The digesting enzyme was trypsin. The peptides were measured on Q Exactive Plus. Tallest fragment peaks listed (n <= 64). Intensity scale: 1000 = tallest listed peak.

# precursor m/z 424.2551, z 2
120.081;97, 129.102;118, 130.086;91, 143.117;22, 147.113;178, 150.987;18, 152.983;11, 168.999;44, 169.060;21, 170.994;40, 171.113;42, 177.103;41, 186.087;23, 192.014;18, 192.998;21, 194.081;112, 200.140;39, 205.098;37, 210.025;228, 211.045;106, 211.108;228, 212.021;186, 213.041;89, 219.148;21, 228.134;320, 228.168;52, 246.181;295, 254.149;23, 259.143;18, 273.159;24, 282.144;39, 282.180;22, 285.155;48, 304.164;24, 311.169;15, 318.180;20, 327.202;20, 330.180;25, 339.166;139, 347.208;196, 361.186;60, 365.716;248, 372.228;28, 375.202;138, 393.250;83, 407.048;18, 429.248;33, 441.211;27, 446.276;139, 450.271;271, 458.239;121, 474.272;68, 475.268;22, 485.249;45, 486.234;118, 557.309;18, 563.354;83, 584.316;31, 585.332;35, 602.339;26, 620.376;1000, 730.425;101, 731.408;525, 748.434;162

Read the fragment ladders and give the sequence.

The precursor appears at m/z 424.2551 with charge 2+; its neutral mass is 846.496 Da.

Reading from the C-terminal end, the y series starts at water plus a proton (19.018):
y1 147.113: +128.095 = K
y2 246.181: +99.068 = V
y3 393.250: +147.069 = F
y4 450.271: +57.021 = G
y5 563.354: +113.083 = L/I
y6 620.376: +57.022 = G
y7 748.434: +128.058 = Q
Last y ion to whole peptide (MH+): 99.07 = V

b ladder, starting at 1.007 for a proton, read from the N-terminus:
b2 228.134: +227.127 = a gap that could be A + R, or L/I + N, or Q + V
b3 285.155: +57.021 = G

We match the spectrum to VQGLGFVK, calculated mass 846.496 Da. These steps cannot tell L from I.

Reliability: 99%
Matched peaks: 147.113 [y1] | 246.181 [y2] | 393.250 [y3] | 450.271 [y4] | 563.354 [y5] | 282.180 [y5++] | 620.376 [y6] | 748.434 [y7] | 228.134 [b2] | 285.155 [b3] | 129.102 [y1-H2O] | 130.086 [y1-NH3] | 228.168 [y2-H2O] | 731.408 [y7-NH3] | 211.108 [b2-NH3] | 584.316 [b6-H2O] | 200.140 [a2] | 143.117 [int. GL-CO] | 171.113 [int. GL] | 177.103 [int. GF-CO] | 186.087 [int. QG] | 205.098 [int. GF] | 304.164 [int. GFV] | 318.180 [int. LGF] | 375.202 [int. GLGF] | 120.081 [immonium F]